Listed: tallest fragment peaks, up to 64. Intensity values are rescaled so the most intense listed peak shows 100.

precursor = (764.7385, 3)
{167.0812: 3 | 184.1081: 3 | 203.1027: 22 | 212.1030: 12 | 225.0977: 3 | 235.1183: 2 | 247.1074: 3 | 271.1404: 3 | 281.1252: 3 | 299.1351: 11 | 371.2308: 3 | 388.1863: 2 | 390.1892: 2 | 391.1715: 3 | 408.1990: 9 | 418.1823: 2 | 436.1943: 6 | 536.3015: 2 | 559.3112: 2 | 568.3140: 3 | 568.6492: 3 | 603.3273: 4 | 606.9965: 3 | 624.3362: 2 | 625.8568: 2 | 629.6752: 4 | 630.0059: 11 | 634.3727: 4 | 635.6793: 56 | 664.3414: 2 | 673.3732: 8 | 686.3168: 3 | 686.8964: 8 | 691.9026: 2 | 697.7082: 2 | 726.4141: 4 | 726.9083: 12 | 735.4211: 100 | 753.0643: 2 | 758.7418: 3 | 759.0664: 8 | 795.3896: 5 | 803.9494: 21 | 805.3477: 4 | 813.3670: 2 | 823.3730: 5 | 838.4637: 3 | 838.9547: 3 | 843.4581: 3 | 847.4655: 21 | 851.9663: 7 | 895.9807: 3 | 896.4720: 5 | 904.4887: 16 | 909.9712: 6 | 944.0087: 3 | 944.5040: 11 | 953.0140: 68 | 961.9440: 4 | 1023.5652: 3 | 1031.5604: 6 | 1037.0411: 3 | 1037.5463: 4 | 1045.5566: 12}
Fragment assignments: 184.1081 is internal PN-CO, 203.1027 is y2, 212.1030 is internal PN, 225.0977 is internal SH, 235.1183 is internal HP, 247.1074 is a2, 281.1252 is internal PNS-H2O, 299.1351 is internal PNS, 388.1863 is b3, 436.1943 is internal PNSH, 635.6793 is y17^3, 664.3414 is y6, 673.3732 is y18^3, 686.3168 is b6, 686.8964 is y12^2, 726.4141 is y13-H2O^2, 726.9083 is y13-NH3^2, 735.4211 is y13^2, 758.7418 is precursor-H2O^3, 759.0664 is precursor-NH3^3, 803.9494 is y14^2, 823.3730 is b7, 838.4637 is y15-H2O^2, 838.9547 is y15-NH3^2, 847.4655 is y15^2, 895.9807 is y16-NH3^2, 904.4887 is y16^2, 944.0087 is y17-H2O^2, 944.5040 is y17-NH3^2, 953.0140 is y17^2, 1037.0411 is b18-NH3^2, 1037.5463 is b18-NH3^2 iso1, 1045.5566 is b18^2
Ranking:
- [-17.0265]-QYLPNSHPPTVVRRPNLHPS, probability 0.90
Elemental formula: C103H158N32O28
Calculated monoisotopic mass: 2291.1923 Da
Precursor error: +0.6 ppm
Share of listed intensity explained: 79%
Bond coverage: 9 of 19
From protein: Kappa-casein (CSN3, P07498)
Residues: 97-116
Organism: Homo sapiens
Precursor neutral mass: 2291.194 Da

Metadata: Organism of origin: Homo sapiens. Experimental condition: material: breast milk. How were the ions fragmented? By HCD.